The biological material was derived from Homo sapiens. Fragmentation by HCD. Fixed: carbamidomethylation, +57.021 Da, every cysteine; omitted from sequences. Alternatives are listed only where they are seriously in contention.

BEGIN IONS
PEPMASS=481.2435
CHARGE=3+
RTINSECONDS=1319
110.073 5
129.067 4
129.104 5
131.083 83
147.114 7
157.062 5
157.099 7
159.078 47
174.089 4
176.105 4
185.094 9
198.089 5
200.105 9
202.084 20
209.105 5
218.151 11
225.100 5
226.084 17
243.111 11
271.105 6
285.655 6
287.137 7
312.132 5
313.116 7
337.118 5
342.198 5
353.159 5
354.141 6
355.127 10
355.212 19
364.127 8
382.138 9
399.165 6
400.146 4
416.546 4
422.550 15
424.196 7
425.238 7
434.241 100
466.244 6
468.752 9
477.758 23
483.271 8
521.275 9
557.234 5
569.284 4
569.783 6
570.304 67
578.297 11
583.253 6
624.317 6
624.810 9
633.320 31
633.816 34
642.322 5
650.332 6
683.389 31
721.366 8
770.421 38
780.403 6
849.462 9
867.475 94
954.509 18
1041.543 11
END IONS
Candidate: SAQNSSPSLSQHAK 0.99
Mods: none; Elemental formula: C58H96N20O23; Calculated mass: 1440.6957 Da; Error: +9.0 ppm; Bonds covered: 12 of 13
Annotated peaks: 147.11 -> y1, 218.15 -> y2, 355.21 -> y3, 483.27 -> y4, 570.30 -> y5, 285.66 -> y5^2+, 683.39 -> y6, 342.20 -> y6^2+, 770.42 -> y7, 867.48 -> y8, 434.24 -> y8^2+, 954.51 -> y9, 477.76 -> y9^2+, 1041.54 -> y10, 521.28 -> y10^2+, 578.30 -> y11^2+, 642.32 -> y12^2+, 159.08 -> b2, 287.14 -> b3, 129.10 -> y1-H2O, 466.24 -> y4-NH3, 849.46 -> y8-H2O, 425.24 -> y8-H2O^2+, 468.75 -> y9-H2O^2+, 569.78 -> y11-NH3^2+, 633.32 -> y12-H2O^2+, 633.82 -> y12-NH3^2+, 557.23 -> b6-H2O, 131.08 -> a2, 721.37 -> precursor^2+, 157.10 -> internal SP-CO, 174.09 -> internal NS-CO, 185.09 -> internal SP, 200.11 -> internal AQ, 202.08 -> internal NS, 209.11 -> internal HA, 243.11 -> internal QN, 353.16 -> internal SQH, 424.20 -> internal SQHA, 650.33 -> internal PSLSQH, 110.07 -> immonium H